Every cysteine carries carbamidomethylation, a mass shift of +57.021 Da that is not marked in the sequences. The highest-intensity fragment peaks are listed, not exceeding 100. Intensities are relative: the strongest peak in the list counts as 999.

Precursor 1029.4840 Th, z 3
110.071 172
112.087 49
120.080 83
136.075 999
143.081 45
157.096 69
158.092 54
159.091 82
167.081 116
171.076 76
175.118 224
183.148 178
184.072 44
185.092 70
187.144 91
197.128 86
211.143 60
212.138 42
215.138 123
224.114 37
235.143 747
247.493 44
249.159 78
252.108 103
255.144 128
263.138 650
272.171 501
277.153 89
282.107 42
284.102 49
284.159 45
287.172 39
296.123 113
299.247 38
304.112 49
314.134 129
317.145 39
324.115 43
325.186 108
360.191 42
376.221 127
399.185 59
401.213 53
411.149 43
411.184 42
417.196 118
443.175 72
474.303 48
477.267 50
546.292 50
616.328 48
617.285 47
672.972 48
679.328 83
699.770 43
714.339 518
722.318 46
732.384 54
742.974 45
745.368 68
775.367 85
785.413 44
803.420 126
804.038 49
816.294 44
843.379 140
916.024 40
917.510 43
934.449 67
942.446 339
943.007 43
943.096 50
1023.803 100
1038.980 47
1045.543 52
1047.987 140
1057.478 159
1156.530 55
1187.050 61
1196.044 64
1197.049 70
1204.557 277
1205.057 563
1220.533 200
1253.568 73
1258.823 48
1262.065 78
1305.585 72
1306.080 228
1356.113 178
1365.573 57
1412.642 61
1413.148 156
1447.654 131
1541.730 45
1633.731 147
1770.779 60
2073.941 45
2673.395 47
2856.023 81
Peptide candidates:
- VYLTSDPSEPINHWNIYDVEPSEEPR	confident, 99%
Chemical formula: C138H200N34O47
Calculated monoisotopic mass: 3085.4305 Da
Bonds covered: 18 of 25
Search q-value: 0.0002
Source protein: Uncharacterized protein (Bma-dig-1, A0A4E9F4E4)
Residues: 1027-1052
Organism: Brugia malayi
Residues the ladder does not order: V1-Y2, P7-E9, P10-N12, N15-I16, S22-E23
Fragment matches:
immonium Y	136.08
a2	235.14
b2	263.14
y20++ isotope	1205.06
y6	714.34
y2	272.17
y8	942.45
y20++	1204.56
y1	175.12
y10	1220.53
y23++	1356.11
internal PI-CO	183.15
immonium H	110.07
y9	1057.48
y24++ isotope	1413.15
y13	1633.73
y17++	1047.99
y7	843.38
y12	1447.65
internal PSE	314.13
y2-NH3	255.14
b3	376.22
internal LT	215.14
internal LTSD	417.20
internal PS-H2O	167.08
internal PSE-H2O	296.12
internal PIN	325.19
internal NH	252.11
parent-NH3+++	1023.80
internal LT-CO	187.14
internal YL	277.15
internal LT-H2O	197.13
b6	679.33
immonium W	159.09
internal YL-CO	249.16
y21++	1262.07
y21-NH3++	1253.57
y22++	1305.59
internal EPSE	443.18
internal PS	185.09
internal PS-CO	157.10
y20-NH3++	1196.04
y24++	1412.64
b20++	1187.05
y14	1770.78
internal PI	211.14
y1-NH3	158.09
y3	401.21
b5-H2O	546.29
b4	477.27
immonium R-NH3	112.09
internal TSD	304.11
y17-H2O++	1038.98
y5	617.29
internal PSEP	411.18
internal NH-CO	224.11

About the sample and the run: The sample analysed here came from Brugia malayi. The sample: material: whole worms; time: adult male; treatment: PNGase F deglycosylation in 18O water; extract: total tryptic peptides (no enrichment). Digestion: trypsin. The experiment used Q Exactive as its mass spectrometer.